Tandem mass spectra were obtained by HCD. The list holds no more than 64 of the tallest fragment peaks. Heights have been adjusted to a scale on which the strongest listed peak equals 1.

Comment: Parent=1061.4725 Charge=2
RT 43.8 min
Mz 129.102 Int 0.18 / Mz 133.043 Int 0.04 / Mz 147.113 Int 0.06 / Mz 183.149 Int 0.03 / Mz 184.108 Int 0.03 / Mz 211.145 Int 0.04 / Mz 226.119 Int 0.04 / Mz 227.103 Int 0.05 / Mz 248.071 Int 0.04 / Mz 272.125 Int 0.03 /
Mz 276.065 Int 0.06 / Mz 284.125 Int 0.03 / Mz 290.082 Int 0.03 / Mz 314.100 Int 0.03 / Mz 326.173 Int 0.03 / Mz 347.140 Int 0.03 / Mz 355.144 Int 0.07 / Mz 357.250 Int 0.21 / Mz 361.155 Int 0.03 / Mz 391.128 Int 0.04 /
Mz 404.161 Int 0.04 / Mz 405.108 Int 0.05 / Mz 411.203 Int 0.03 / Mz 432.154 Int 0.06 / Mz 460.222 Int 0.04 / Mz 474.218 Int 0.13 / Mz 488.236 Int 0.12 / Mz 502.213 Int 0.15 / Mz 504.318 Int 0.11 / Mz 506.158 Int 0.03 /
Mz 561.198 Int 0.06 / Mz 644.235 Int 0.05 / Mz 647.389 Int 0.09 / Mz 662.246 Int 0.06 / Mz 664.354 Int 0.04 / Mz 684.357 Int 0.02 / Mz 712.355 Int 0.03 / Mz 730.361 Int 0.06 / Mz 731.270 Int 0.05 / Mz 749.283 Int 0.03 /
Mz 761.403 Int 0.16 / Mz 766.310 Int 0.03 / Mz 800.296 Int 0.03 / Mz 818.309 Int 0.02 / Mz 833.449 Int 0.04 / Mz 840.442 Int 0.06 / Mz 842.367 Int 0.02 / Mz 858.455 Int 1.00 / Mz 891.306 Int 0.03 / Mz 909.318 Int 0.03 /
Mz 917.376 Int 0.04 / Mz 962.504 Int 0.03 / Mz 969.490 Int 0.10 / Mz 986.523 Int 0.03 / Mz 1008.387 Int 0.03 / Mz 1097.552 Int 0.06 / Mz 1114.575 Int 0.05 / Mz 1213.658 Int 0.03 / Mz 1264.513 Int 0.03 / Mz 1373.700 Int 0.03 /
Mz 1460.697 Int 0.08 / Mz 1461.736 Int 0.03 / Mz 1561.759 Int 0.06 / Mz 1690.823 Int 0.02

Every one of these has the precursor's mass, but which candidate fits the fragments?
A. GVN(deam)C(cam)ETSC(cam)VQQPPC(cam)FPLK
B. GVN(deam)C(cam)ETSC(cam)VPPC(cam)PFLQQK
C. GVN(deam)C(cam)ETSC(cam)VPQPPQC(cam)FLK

Answer A: GVN(deam)C(cam)ETSC(cam)VQQPPC(cam)FPLK. Count of matched b and y ions: 20 for A, 13 for B and 13 for C.

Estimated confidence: 99%
Peak identities: 129.102 a2; 133.043 Imm-C(cam); 147.113 y1; 183.149 internal PL-CO; 211.145 internal PL; 226.119 internal QP; 248.071 internal SC(cam); 272.125 b3; 276.065 internal N(deam)C(cam); 290.082 internal C(cam)E; 347.140 internal SC(cam)V; 355.144 internal PPC(cam); 357.250 y3; 391.128 internal C(cam)ET; 404.161 a4; 405.108 internal N(deam)C(cam)E; 432.154 b4; 502.213 internal PPC(cam)F; 504.318 y4; 506.158 internal N(deam)C(cam)ET; 561.198 b5; 644.235 b6-H2O; 662.246 b6; 664.354 y5; 712.355 internal PPC(cam)FPL; 731.270 b7-H2O; 749.283 b7; 761.403 y6; 858.455 y7; 891.306 b8-H2O; 909.318 b8; 969.490 y8-NH3; 986.523 y8; 1008.387 b9; 1097.552 y9-NH3; 1114.575 y9; 1213.658 y10; 1264.513 b11; 1460.697 y12; 1561.759 y13; 1690.823 y14